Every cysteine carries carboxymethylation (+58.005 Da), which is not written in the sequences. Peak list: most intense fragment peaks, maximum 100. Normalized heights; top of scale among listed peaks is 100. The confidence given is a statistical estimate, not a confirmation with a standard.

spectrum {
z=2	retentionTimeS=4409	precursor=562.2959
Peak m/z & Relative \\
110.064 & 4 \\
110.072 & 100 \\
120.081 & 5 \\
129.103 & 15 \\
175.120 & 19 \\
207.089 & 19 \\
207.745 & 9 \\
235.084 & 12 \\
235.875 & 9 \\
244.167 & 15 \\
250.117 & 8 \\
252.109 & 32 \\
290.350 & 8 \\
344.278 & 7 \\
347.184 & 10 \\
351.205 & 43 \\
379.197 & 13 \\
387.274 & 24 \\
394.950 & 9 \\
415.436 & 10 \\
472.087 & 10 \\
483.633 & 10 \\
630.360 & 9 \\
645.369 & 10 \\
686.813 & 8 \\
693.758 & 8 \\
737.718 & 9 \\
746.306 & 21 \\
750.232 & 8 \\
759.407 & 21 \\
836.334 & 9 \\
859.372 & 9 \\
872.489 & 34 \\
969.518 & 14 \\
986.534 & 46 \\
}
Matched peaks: {"110.07": "immonium H", "175.12": "y1", "235.08": "b2-NH3", "252.11": "b2", "347.18": "b3-H2O", "387.27": "y3", "630.36": "y5", "759.41": "y6", "872.49": "y7", "986.53": "y8"}
Interpretation: HNLEQDLVR
Certainty: 99%
Molecular formula: C47H78N16O16; Calculated monoisotopic mass: 1122.5782 Da; Matched intensity: 51%; Bond coverage: 6 of 8; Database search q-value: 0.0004; Protein: Serine/threonine-protein kinase TAO1 (TAOK1, Q7L7X3); Residues: 627-635

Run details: The sample comes from Homo sapiens. Sample details: material: immortalized podocytes, streptavidin pulldown; treatment: BioID bait Cdc42; genotype: nucleotide-free mutant. Digestion was done with trypsin. Measurements were performed with Orbitrap Fusion as the instrument.